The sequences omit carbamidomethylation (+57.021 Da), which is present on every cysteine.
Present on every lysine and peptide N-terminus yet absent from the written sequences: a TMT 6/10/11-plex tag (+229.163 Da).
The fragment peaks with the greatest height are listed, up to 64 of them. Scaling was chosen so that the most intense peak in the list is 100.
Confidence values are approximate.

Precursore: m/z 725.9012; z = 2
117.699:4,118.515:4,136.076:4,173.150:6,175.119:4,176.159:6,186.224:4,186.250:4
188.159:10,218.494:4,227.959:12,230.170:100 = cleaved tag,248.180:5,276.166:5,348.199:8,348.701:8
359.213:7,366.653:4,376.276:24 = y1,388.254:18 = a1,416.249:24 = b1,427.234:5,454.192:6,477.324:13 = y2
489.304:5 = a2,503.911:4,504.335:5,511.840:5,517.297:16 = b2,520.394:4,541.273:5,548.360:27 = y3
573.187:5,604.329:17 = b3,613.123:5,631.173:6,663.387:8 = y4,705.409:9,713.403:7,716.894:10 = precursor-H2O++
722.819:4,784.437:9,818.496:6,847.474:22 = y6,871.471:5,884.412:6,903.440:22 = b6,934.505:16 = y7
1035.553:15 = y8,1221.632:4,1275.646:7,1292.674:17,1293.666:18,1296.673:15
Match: WTSPSDATK (confidence 99%)
Modifications: only the fixed ones
Chemical formula: C59[13C]8H105N13[15N]2O20
Calculated mass: 1449.7869 Da
Cleavages seen: 7 of 8
Protein match: Protein real-time (retm, Q9VMD6)
Species: Drosophila melanogaster
Precursor neutral mass: 1449.788 Da
Order not fixed by the main ion series: P4-S5

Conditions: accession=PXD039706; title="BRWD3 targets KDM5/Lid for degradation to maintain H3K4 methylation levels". Derived from Drosophila melanogaster. Sample conditions: material: embryos; time: 18-24 h after egg laying; extract: anti-HA immunoprecipitation; mixed conditions: BRWD3-HA IP and Oregon-R control IP, 3 replicates each. Enzymatic digestion was performed using trypsin. MS2 spectra: HCD, acquired on Orbitrap Fusion.